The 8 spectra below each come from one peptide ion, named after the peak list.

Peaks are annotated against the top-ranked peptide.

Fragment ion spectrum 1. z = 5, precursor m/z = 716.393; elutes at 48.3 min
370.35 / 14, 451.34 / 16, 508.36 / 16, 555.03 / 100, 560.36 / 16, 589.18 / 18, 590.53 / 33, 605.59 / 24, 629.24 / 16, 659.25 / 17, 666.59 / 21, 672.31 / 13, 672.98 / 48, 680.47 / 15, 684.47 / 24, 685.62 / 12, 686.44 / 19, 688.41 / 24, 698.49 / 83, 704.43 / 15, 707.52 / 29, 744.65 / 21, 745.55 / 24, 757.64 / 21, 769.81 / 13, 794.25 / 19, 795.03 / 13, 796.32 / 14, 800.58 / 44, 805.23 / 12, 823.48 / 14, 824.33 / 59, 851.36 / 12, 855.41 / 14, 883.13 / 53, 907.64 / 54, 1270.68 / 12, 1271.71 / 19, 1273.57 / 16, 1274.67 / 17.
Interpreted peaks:
451.34 → y1 +K[TMTpro]
508.36 → y2 +G
555.03 → y5²⁺ +PAK[TMTpro]
590.53 → y6²⁺ +A
883.13 → y11²⁺
589.18 → y11³⁺
745.55 → y16³⁺
672.98 → b6²⁺
907.64 → b11²⁺
605.59 → b11³⁺
757.64 → b15³⁺
800.58 → b16³⁺ +E
824.33 → b17³⁺ +A
Leading candidate: [TMTpro]-MK[TMTpro]LPEHPEGGEPEDDEAPAK[TMTpro]GK[TMTpro]
Confidence in the match: 90%

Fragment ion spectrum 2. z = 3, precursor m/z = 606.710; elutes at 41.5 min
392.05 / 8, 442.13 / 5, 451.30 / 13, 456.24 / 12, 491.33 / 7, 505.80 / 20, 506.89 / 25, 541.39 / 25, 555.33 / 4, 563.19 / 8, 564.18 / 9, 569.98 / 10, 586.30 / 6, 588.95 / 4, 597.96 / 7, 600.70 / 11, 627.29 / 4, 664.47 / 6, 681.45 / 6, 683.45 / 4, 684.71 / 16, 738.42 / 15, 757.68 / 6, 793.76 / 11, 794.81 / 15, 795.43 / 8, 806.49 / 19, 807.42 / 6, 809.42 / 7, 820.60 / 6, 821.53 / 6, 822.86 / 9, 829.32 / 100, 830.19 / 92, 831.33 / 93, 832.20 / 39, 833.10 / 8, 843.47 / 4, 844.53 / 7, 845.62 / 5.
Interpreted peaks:
451.30 → y1 +K[TMTpro]
506.89 → y3²⁺ +EK[TMTpro]
564.18 → y4²⁺ +D
664.47 → y6²⁺ +IS
491.33 → b2 +[TMTpro]-SV
806.49 → b5 +ISD
684.71 → b7²⁺ +EK[TMTpro]
586.30 → b3-H2O
600.70 → parent-H2O³⁺
807.42 → b5 M+1
Leading candidate: [TMTpro]-SVISDEK[TMTpro]K[TMTpro]
Confidence in the match: 90%

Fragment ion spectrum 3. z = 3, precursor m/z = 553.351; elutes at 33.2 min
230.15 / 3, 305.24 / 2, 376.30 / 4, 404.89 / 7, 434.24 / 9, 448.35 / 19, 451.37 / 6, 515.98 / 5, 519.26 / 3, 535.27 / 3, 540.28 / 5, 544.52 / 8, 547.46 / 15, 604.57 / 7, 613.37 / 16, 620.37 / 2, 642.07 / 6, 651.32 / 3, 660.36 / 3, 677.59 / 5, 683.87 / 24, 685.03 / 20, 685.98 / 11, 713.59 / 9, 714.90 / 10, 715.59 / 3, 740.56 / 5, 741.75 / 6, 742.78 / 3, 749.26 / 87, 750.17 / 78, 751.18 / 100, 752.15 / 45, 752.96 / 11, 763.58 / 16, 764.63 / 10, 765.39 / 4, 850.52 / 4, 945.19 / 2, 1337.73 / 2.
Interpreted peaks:
451.37 → y1 +K[TMTpro]
763.58 → y4 +PSQ
850.52 → y5 +S
642.07 → y6²⁺ +K[TMTpro]
376.30 → b1 +[TMTpro]-A
404.89 → b2²⁺ +K[TMTpro]
448.35 → b3²⁺ +S
540.28 → b5²⁺ +PS
604.57 → b6²⁺ +Q
434.24 → y1-NH3
547.46 → parent-H2O³⁺
Leading candidate: [TMTpro]-AK[TMTpro]SPSQK[TMTpro]
Confidence in the match: 90%

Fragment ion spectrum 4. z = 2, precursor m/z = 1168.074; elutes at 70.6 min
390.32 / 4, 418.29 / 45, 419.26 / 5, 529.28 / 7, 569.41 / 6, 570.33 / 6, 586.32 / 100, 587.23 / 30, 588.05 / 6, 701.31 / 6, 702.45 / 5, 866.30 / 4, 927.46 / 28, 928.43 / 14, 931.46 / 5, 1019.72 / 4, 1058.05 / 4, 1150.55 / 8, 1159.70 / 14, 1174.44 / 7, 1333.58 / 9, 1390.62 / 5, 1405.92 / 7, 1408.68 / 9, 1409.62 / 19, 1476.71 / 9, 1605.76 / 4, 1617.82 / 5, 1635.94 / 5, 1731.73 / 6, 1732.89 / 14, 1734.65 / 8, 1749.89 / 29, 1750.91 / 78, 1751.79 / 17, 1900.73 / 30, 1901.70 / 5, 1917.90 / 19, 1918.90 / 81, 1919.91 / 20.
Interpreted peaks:
529.28 → y5
586.32 → y6 +G
701.31 → y7 +D
927.46 → y9 +LL
1917.90 → y18
418.29 → b1 +[TMTpro]-I
931.46 → b6
1408.68 → b10
1749.89 → b13 +LLD
569.41 → y6-NH3
1390.62 → b10-H2O
1617.82 → b12-NH3
1731.73 → b13-H2O
1732.89 → b13-NH3
390.32 → a1
419.26 → b1 M+1
587.23 → y6 M+1
928.43 → y9 M+1
Leading candidate: [TMTpro]-IPSEEASQM[Oxidation]DLLDGPGAER
Confidence in the match: 90%

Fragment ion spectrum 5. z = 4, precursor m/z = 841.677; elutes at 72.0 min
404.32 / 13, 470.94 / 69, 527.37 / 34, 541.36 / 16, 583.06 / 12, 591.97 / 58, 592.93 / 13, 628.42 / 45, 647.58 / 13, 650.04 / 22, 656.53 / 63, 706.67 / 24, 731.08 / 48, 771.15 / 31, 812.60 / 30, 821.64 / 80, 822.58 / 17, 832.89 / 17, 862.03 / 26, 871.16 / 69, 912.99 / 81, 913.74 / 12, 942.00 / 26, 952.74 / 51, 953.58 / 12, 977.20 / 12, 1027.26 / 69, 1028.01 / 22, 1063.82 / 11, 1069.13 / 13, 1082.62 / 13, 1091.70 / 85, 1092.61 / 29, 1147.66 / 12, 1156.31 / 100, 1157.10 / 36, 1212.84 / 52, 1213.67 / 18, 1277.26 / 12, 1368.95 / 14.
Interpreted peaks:
650.04 → y8²⁺
706.67 → y9²⁺ +I
821.64 → y11²⁺ +TE
871.16 → y12²⁺ +V
952.74 → y13²⁺ +Y
1027.26 → y14²⁺ +C[Methylthio]
1091.70 → y15²⁺ +E
1156.31 → y16²⁺ +E
1368.95 → y21²⁺
942.00 → y22³⁺ +S
404.32 → b1 +[TMTpro]-V
541.36 → b2 +H
628.42 → b3 +S
527.37 → b8²⁺
591.97 → b9²⁺ +E
656.53 → b10²⁺ +E
731.08 → b11²⁺ +C[Methylthio]
977.20 → b15²⁺
470.94 → b7²⁺ or y5²⁺
771.15 → y16³⁺ or y10²⁺
812.60 → b12²⁺ or b5
862.03 → b13²⁺ or y12-H2O²⁺
1212.84 → y17²⁺ or b19²⁺
Leading candidate: [TMTpro]-VHSPSGALEEC[Methylthio]YVTEIDQDK[TMTpro]YAVR
Confidence in the match: 99%

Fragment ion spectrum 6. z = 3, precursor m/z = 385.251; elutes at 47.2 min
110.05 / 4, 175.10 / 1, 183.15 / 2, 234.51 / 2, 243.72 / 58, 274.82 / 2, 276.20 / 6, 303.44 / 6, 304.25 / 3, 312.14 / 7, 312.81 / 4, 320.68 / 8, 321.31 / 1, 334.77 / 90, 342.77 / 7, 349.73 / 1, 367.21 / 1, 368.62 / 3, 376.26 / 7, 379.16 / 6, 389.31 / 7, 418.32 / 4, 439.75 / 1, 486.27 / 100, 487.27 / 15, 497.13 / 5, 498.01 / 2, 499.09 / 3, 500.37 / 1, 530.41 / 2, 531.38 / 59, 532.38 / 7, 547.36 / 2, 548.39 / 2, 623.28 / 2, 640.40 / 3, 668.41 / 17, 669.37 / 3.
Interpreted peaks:
276.20 → y2 +TR
389.31 → y3 +L
486.27 → y4 +P
243.72 → y4²⁺
312.14 → y5²⁺ +H
418.32 → b1 +[TMTpro]-I
531.38 → b2 +L
668.41 → b3 +H
334.77 → b3²⁺
640.40 → a3
110.05 → H immonium
487.27 → y4 M+1
532.38 → b2 M+1
669.37 → b3 M+1
Leading candidate: [TMTpro]-ILHPLTR
Confidence in the match: 99%

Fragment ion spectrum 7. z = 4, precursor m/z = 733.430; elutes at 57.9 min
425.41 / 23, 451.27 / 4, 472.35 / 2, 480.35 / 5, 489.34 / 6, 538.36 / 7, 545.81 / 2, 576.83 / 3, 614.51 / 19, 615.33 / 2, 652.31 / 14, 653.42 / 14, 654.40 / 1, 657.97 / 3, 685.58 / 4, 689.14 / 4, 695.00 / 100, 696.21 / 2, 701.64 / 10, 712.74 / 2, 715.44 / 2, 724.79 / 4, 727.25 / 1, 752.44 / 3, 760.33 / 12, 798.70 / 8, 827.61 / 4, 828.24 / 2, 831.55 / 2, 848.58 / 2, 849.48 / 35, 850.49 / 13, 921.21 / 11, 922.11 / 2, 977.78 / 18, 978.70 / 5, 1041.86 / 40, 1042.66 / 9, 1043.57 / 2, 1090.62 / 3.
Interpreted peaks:
451.27 → y1 +K[TMTpro]
538.36 → y2 +S
752.44 → y4 +VD
849.48 → y5 +P
425.41 → y5²⁺
489.34 → y6²⁺ +Q
1090.62 → y7 +L
921.21 → b11²⁺
614.51 → b11³⁺
977.78 → b12²⁺ +L
652.31 → b12³⁺
1041.86 → b13²⁺ +Q
695.00 → b13³⁺
760.33 → b15³⁺ +PV
850.49 → y5 M+1
Leading candidate: [TMTpro]-K[TMTpro]HNLGINNNNILQPVDSK[TMTpro]
Confidence in the match: 90%

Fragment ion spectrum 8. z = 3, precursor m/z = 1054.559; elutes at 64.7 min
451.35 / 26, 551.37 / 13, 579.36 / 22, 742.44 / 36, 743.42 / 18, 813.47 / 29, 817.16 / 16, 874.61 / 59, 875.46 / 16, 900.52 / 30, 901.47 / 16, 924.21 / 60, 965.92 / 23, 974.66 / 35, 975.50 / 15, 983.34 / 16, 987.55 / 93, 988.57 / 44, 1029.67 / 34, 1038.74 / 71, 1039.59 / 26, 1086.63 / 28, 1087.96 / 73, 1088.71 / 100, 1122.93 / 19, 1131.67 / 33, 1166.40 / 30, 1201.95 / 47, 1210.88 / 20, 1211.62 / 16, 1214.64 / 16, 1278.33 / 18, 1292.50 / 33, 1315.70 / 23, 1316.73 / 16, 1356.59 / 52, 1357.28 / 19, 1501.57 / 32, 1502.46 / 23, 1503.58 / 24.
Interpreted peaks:
451.35 → y1 +K[TMTpro]
579.36 → y2 +Q
742.44 → y3 +Y
813.47 → y4 +A
900.52 → y5 +S
987.55 → y6 +S
1086.63 → y7 +V
1214.64 → y8 +Q
1315.70 → y9 +T
551.37 → b2 +[TMTpro]-MD
817.16 → b9²⁺
874.61 → b10²⁺ +D
924.21 → b11²⁺ +V
974.66 → b12²⁺ +T
1038.74 → b13²⁺ +Q
1087.96 → b14²⁺ +V
1131.67 → b15²⁺ +S
1210.88 → b17²⁺ +SA
1292.50 → b18²⁺ +Y
1029.67 → b13-H2O²⁺
743.42 → y3 M+1
901.47 → y5 M+1
988.57 → y6 M+1
1316.73 → y9 M+1
Leading candidate: [TMTpro]-MDK[TMTpro]NASTFEDVTQVSSAYQK[TMTpro]
Confidence in the match: 99%

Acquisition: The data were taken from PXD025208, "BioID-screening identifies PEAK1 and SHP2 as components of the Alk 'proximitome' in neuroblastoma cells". This one is from Homo sapiens. Experimental condition: strain: neuroblastoma cell line expressing inducible ALK-BirA*; material: cells; extract: streptavidin pull-down of biotinylated proteins. The protease here was trypsin. Instrument: Orbitrap Fusion Lumos, CID. Fragment tolerance: 0.5 m/z.